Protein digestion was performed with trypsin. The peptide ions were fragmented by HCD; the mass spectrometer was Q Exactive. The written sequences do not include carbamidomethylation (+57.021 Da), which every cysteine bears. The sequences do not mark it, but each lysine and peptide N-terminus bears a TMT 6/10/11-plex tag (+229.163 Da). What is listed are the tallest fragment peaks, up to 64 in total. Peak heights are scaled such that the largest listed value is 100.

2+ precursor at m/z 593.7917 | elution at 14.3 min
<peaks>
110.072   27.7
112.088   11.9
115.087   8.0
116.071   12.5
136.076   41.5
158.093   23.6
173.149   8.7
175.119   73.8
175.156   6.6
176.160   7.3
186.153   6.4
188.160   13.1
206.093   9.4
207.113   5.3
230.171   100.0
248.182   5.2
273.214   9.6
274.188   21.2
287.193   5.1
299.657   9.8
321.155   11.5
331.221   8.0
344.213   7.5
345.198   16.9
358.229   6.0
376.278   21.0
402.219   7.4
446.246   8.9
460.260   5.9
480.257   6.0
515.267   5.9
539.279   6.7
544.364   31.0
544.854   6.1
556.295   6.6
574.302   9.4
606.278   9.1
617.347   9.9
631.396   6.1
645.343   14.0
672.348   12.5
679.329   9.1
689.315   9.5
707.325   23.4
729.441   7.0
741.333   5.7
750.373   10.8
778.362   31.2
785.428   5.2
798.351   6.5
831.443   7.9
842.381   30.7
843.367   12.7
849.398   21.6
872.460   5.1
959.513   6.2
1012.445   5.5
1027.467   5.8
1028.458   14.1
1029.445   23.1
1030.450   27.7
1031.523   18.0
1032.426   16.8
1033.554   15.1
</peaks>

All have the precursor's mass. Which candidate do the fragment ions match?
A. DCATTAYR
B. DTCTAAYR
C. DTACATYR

Chosen: B (DTCTAAYR). Ion matches (b and y): 6 for A, 10 for B and 7 for C.

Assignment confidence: 0.99
Identified fragments: y1 +R at 175.12, y4 +AAY at 480.26, y6 +CT at 741.33, y7 +T at 842.38, b1 +D at 345.20, b2 +T at 446.25, b3 +C at 606.28, b4 +T at 707.33, b5 +A at 778.36, b6 +A at 849.40, y1-NH3 at 158.09, y2-NH3 at 321.16, b4-H2O at 689.32, a4 at 679.33, immonium R-NH3 at 112.09, immonium Y at 136.08, tag ion at 230.17